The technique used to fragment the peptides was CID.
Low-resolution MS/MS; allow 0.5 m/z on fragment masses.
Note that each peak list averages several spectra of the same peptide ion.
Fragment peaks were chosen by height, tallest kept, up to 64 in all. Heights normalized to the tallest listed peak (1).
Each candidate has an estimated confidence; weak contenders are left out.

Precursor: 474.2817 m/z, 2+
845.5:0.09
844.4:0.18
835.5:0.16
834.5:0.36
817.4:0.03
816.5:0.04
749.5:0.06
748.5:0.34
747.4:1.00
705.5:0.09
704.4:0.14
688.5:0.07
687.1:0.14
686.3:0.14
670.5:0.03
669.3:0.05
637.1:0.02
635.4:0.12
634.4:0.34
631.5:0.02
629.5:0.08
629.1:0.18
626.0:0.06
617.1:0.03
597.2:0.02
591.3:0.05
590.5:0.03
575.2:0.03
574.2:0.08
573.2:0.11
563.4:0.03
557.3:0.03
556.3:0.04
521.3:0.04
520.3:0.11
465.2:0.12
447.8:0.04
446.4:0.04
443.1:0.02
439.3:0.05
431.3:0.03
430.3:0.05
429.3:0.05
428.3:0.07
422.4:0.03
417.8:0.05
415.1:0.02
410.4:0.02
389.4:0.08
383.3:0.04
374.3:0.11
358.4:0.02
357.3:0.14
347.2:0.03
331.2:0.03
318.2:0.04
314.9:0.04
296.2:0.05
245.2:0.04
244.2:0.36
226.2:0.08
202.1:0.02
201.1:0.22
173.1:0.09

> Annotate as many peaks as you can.
y2 +PK	244.2
y3 +L	357.3
y4 +Y	520.3
y5 +N	634.4
y6 +L	747.4
y6++	374.3
y7 +S	834.5
y7++	417.8
b2 +LS	201.1
b4 +LN	428.3
b5 +Y	591.3
b6 +L	704.4
y2-H2O	226.2
y7-H2O	816.5
b3-H2O	296.2
a2	173.1
prec-H2O++	465.2
y3 13C	358.4
y4 13C	521.3
y5 13C	635.4
y6 13C	748.5
y7 13C	835.5

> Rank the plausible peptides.
#1 LSLNYLPK (very strong, 99%)

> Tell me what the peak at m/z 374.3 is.
That peak, m/z 374.3, is y6++: the last 6 residues (LNYLPK), charge 2+.

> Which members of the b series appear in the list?
b2, b4, b5 and b6.